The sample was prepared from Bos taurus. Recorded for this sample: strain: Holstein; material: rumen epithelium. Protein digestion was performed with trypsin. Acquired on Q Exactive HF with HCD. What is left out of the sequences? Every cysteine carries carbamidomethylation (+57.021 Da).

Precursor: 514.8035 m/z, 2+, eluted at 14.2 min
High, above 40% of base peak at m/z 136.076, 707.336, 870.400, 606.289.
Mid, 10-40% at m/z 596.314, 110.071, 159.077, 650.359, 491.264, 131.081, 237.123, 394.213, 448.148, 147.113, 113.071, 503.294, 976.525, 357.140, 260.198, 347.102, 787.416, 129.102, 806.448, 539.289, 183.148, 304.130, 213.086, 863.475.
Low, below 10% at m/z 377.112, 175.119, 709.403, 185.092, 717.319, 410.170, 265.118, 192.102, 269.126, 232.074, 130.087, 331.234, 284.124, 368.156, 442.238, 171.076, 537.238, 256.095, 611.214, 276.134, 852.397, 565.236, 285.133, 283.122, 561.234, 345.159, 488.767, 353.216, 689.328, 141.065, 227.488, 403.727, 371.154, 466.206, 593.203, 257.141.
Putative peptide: KLHFAVASR
Confidence: 90%
Modifications: none
Formula: C47H77N15O11
Theoretical neutral mass: 1027.5927 Da
Mass error: -0.2 ppm
Cleavages seen: 4 of 8
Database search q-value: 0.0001
Source protein: Protein disulfide-isomerase A3 (PDIA3, P38657)
Position in protein: 296-304
Species: Bos taurus
Stretches of unproven order: K1-L2, A5-S8
Peak identities: 175.119 [y(1)]; 503.294 [y(5)]; 650.359 [y(6)]; 787.416 [y(7)]; 394.213 [y(7)(2+)]; 442.238 [y(8)-NH3(2+)]; 110.071 [Imm-H]
Another precursor seems to contribute: GTYTDCAIK (2+), giving 147.113 [y(1)]; 159.077 [b(2)]; 260.198 [y(2)]; 331.234 [y(3)]; 491.264 [y(4)]; 606.289 [y(5)]; 707.336 [y(6)]; 870.400 [y(7)]